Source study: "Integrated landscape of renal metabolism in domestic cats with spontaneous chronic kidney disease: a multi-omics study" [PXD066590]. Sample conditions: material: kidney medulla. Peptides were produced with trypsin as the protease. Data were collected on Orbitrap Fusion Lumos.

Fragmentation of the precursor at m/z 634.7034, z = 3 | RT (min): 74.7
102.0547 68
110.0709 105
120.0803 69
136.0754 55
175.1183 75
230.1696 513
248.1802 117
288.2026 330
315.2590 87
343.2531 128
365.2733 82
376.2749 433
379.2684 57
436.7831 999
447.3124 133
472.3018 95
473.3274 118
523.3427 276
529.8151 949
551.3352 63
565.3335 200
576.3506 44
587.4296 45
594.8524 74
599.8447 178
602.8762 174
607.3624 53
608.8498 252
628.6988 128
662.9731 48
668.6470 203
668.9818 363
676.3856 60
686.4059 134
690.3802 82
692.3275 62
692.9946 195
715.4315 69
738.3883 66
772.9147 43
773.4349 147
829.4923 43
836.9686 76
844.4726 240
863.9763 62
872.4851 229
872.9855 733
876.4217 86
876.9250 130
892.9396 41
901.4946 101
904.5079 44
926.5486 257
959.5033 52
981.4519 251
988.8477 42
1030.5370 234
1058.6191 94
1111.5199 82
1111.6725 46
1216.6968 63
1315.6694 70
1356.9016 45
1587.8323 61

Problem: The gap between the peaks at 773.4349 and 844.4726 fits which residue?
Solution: Taking the difference yields 71.0377, in agreement with alanine (A), residue mass 71.0371.

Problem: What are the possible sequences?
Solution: {"[TMT6plex]-K[TMT6plex]GLDADASYFK[TMT6plex]": "confident, 99%"}

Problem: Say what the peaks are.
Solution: {"120.08": "imm F", "136.08": "imm Y", "230.17": "cleaved tag", "376.27": "y1", "379.27": "b3^2+", "436.78": "b4^2+", "472.30": "b5^2+", "523.34": "y2", "529.82": "b6^2+", "565.33": "b7^2+", "587.43": "b1", "599.84": "b8-H2O^2+", "608.85": "b8^2+", "628.70": "p-H2O^3+", "686.41": "y3", "690.38": "b9^2+", "773.43": "y4", "844.47": "y5", "959.50": "y6", "1030.54": "y7", "1058.62": "b6", "1216.70": "b8", "1315.67": "y10"}

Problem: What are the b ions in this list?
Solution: b1, b3, b4, b5, b6, b7, b8 and b9.

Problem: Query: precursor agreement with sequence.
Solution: The theoretical m/z is 634.7028, which gives an error of +0.9 ppm.

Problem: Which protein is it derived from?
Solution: Dehydrogenase/reductase 7 (DHRS7, A0ABI7ZD10), residues 322 to 332.

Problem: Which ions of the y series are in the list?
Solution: y1, y2, y3, y4, y5, y6, y7 and y10.